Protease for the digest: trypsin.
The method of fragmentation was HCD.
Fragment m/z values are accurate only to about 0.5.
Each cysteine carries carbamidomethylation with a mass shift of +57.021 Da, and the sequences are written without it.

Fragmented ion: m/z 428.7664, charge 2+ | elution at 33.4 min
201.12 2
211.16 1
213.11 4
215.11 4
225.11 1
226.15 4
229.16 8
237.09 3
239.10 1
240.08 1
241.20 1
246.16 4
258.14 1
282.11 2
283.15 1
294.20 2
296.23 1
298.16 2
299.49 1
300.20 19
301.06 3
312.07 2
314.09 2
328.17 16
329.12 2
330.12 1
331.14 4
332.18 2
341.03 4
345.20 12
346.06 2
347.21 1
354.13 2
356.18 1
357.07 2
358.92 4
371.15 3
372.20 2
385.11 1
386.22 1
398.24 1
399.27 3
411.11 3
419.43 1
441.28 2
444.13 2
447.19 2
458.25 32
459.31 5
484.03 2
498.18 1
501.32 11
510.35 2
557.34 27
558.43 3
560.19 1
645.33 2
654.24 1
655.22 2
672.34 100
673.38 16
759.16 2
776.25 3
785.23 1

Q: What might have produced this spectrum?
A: AIDVIVAR (confidence 99%)

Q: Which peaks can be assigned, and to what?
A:
* 246.16 = y2 +AR
* 345.20 = y3 +V
* 458.25 = y4 +I
* 557.34 = y5 +V
* 672.34 = y6 +D
* 300.20 = b3 +AID
* 399.27 = b4 +V
* 229.16 = y2-NH3
* 328.17 = y3-NH3
* 459.31 = y4 iso1
* 558.43 = y5 iso1
* 673.38 = y6 iso1

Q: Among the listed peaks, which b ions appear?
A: b3 and b4.

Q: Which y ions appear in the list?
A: y2, y3, y4, y5 and y6.

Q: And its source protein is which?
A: UDP-N-acetylglucosamine--N-acetylmuramyl-(pentapeptide) pyrophosphoryl-undecaprenol N-acetylglucosamine transferase (murG, P37585), residues 259 to 266.

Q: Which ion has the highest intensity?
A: The signal at m/z 672.34 is annotated y6: the last 6 residues (DVIVAR), charge 1+.